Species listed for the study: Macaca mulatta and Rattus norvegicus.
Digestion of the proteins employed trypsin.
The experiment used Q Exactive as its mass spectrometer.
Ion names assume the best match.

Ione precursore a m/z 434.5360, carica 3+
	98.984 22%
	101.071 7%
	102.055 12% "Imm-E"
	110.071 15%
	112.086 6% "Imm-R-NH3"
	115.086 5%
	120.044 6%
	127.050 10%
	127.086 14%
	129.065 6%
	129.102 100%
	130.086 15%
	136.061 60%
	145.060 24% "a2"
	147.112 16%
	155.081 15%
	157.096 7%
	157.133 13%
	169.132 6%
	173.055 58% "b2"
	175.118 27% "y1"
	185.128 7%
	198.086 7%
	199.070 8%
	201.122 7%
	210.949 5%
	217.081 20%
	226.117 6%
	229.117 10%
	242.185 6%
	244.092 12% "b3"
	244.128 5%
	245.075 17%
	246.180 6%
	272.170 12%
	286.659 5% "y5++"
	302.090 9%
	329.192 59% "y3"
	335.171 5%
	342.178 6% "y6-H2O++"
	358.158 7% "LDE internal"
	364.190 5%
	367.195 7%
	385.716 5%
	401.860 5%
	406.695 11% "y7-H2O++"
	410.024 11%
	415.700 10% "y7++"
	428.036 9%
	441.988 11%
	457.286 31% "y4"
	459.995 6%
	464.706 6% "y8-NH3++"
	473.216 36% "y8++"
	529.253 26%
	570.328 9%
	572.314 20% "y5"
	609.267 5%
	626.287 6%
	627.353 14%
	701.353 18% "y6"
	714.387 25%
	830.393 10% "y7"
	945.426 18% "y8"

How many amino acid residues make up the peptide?
Peptide length = 12 residues.

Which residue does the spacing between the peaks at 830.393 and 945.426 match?
The interval measures 115.033 and matches aspartate (D), residue mass 115.027.

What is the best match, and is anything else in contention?
DGALDEEN(+0.98)KPGR
Probability correct: 99%

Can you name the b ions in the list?
b2 and b3.

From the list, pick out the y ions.
y1, y3, y4, y5, y6, y7 and y8.